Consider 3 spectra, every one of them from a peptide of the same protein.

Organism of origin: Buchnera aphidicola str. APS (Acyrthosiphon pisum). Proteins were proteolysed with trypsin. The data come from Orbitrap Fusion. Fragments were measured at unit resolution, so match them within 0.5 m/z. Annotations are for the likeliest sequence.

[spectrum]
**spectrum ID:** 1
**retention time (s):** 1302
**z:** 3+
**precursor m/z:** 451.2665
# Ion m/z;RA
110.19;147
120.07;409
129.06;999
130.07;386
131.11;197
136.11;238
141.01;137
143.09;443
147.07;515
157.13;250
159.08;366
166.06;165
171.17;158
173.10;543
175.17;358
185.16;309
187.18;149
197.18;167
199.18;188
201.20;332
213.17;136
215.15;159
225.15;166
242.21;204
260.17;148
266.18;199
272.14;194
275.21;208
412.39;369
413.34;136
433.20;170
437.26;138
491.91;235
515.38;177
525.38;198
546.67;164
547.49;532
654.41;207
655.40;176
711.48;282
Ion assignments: 110.19 is immonium H, 129.06 is b2, 147.07 is y1, 159.08 is immonium W, 242.21 is b3, 275.21 is y2, 412.39 is y3, 413.34 is y3+i, 491.91 is y8^2, 525.38 is y4, 711.48 is y5
Peptide call: GAIQSALWIHKK
Match confidence: 99%

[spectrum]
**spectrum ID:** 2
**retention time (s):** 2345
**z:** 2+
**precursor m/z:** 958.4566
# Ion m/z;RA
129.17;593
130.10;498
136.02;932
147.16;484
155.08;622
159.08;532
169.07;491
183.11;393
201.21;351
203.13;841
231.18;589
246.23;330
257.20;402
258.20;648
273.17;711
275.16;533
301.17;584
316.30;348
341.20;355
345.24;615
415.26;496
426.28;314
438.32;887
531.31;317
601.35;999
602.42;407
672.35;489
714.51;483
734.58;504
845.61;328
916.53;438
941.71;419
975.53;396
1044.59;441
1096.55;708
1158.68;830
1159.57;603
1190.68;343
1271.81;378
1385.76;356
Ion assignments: 129.17 is y1-H2O, 136.02 is immonium Y, 147.16 is y1, 159.08 is immonium W, 203.13 is a2, 231.18 is b2, 257.20 is y2-H2O, 275.16 is y2, 345.24 is b3, 438.32 is y3, 531.31 is b4, 601.35 is y4, 602.42 is y4+i, 714.51 is y5, 916.53 is y7, 1044.59 is y8, 1158.68 is y9, 1159.57 is y9+i, 1271.81 is y10, 1385.76 is y11
Peptide call: VMNWNLNQDSIYYQK
Match confidence: 99%

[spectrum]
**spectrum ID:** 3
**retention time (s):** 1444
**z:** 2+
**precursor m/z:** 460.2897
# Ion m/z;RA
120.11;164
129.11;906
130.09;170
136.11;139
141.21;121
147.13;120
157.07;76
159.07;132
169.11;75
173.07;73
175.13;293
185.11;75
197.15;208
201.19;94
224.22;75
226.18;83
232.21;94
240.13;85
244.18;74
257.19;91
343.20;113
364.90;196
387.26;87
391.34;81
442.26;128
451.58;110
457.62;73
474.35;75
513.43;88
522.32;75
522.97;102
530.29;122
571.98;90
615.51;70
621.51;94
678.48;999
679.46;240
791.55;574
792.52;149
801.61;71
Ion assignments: 120.11 is immonium F, 157.07 is y1-H2O, 175.13 is y1, 224.22 is b2-H2O, 257.19 is y2-NH3, 387.26 is y3, 451.58 is precursor-H2O^2, 474.35 is y4, 621.51 is y5, 678.48 is y6, 679.46 is y6+i, 791.55 is y7, 792.52 is y7+i
Peptide call: KIGFSIVR
Match confidence: 99%

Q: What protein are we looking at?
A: 4-hydroxy-tetrahydrodipicolinate reductase (dapB, P57246).

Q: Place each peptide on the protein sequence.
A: VMNWNLNQDSIYYQK (180-194), KIGFSIVR (204-211), GAIQSALWIHKK (245-256).

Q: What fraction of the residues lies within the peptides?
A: In residues: 35 of 269, or 13%.